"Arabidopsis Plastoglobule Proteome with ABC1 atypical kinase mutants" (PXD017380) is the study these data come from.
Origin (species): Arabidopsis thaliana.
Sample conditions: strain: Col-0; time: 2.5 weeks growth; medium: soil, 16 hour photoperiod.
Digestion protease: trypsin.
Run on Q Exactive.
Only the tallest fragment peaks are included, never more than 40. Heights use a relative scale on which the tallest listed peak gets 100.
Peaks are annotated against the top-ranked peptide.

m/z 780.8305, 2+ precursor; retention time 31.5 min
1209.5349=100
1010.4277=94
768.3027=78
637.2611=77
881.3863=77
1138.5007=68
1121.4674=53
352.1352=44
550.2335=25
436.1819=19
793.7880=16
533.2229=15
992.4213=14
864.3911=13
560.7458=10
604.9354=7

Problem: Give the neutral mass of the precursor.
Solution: Multiplying (m/z − 1.00728) by 2 gives a neutral mass of 1559.646 Da.

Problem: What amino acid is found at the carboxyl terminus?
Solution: K, that is, lysine.

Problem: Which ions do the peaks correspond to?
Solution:
m/z 436.1819: y3 +C[Carbamidomethyl]EK
m/z 550.2335: y4 +N
m/z 637.2611: y5 +S
m/z 768.3027: y6 +M
m/z 881.3863: y7 +L
m/z 1010.4277: y8 +E
m/z 1138.5007: y9 +Q
m/z 1209.5349: y10 +A
m/z 352.1352: b3 +GMY
m/z 992.4213: y8-H2O
m/z 1121.4674: y9-NH3
m/z 560.7458: y9-H2O 2+
m/z 533.2229: b5-H2O

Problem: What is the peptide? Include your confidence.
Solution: GMYAQELMSNC[Carbamidomethyl]EK
Confidence: secure, 99%
Other possibilities: none

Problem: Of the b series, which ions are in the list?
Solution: b3.

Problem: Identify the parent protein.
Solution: Probable protein phosphatase 2C 62 (At4g33500, Q93V88), residues 527 to 539 (other genes whose proteins hold it: 3).